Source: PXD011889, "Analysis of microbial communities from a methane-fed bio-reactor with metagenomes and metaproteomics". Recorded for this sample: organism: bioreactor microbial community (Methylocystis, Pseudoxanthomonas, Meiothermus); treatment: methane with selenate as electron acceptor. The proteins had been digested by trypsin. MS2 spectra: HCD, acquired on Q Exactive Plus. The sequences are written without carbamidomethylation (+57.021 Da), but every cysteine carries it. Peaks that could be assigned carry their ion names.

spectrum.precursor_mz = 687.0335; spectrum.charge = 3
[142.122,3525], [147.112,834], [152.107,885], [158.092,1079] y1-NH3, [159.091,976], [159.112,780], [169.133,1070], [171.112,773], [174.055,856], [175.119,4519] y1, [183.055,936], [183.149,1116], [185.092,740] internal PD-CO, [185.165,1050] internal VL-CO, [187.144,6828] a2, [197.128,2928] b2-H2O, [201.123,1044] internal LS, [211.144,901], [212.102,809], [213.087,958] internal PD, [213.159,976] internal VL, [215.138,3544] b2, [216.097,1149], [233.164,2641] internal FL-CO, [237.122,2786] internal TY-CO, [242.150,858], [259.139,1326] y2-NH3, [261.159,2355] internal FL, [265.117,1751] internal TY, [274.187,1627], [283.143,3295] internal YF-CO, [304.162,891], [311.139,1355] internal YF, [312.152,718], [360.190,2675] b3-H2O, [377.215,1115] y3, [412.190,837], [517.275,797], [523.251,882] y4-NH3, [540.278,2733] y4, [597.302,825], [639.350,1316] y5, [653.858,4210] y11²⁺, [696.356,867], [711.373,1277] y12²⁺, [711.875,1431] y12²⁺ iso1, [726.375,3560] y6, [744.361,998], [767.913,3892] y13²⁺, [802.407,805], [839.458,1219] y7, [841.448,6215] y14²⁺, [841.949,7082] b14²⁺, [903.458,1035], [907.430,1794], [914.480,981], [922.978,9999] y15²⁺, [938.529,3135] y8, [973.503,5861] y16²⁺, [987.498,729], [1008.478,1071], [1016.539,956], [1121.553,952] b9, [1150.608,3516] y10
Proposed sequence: ITYFLDRPDVLSVYTTR (99%)
Calculated monoisotopic mass: 2058.0786 Da
Mass error: +0.0 ppm
Matched intensity: 77%
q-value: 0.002
Neutral mass: 2058.079 Da
Order not fixed by the main ion series: P8-D9